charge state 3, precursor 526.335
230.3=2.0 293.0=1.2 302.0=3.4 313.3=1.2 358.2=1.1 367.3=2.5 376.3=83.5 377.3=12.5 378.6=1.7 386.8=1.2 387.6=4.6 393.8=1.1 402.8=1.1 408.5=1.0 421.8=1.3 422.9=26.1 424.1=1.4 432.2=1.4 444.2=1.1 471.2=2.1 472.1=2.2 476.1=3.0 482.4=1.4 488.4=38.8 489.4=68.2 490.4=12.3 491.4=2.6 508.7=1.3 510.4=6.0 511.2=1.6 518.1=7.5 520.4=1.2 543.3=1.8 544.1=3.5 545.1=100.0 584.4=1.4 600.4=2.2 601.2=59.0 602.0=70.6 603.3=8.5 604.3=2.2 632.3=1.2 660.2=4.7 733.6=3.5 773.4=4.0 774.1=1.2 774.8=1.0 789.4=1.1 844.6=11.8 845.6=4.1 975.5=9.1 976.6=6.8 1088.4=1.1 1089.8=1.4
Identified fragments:
367.3 → y4++
376.3 → y1
377.3 → y1 iso1
422.9 → b6++
488.4 → b7++
489.4 → y2
490.4 → y2 iso1
545.1 → b8++
601.2 → b9++
660.2 → b4
733.6 → y4
773.4 → b5
844.6 → b6
845.6 → b6 iso1
975.5 → b7
976.6 → b7 iso1
Possible sequences:
#1 [TMT6plex]-YGPLLAMLLK[TMT6plex] (0.99)
Modifications: a TMT 6/10/11-plex tag on the N-terminus and a TMT 6/10/11-plex tag on K10
Molecular formula: C70[13C]8H131N13[15N]2O16S
Cleavages seen: 6 of 9
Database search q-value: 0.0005
Protein: Mitochondrial import receptor subunit TOM34 (PAPYR_3291, A0ABQ8UN85)
Location: 356-365
Residues whose order the peaks leave open: Y1-L4

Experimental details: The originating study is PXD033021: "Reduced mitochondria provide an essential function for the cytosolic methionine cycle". In terms of species, the sample is from Paratrimastix pyriformis. Experimental condition: material: cells; tmt channels: differential centrifugation subcellular fractions (LOPIT). enzyme=trypsin. Spectra were recorded on Orbitrap Fusion using CID fragmentation. Fragment masses are of low resolution, good to about 0.5 m/z.